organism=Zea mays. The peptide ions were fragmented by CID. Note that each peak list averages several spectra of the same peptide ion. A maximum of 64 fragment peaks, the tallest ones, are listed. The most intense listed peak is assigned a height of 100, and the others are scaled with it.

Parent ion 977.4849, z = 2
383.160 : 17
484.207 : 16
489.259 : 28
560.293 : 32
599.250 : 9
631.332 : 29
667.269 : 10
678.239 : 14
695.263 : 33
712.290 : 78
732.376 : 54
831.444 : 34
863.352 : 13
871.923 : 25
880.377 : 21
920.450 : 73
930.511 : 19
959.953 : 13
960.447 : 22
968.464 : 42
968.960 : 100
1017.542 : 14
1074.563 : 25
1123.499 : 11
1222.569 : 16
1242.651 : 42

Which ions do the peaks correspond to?
383.160 [b4+], 484.207 [b5+], 489.259 [y4+], 560.293 [y5+], 631.332 [y6+], 695.263 [b7-NH3+], 712.290 [b7+], 732.376 [y7+], 831.444 [y8+], 863.352 [b9-NH3+], 871.923 [y18++], 880.377 [b9+], 920.450 [y19++], 930.511 [y9+], 968.464 [p-H2O++], 968.960 [p-NH3++], 1017.542 [y10+], 1074.563 [y11+], 1123.499 [b12+], 1222.569 [b13+], 1242.651 [y13+]

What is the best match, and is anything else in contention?
NPGNTNNPAGSVVTAANVEK - firm

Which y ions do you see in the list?
y4, y5, y6, y7, y8, y9, y10, y11, y13, y18 and y19.

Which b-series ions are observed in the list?
b4, b5, b7, b9, b12 and b13.

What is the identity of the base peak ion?
m/z 968.960 is due to p-NH3++, that is, the whole peptide after loss of ammonia.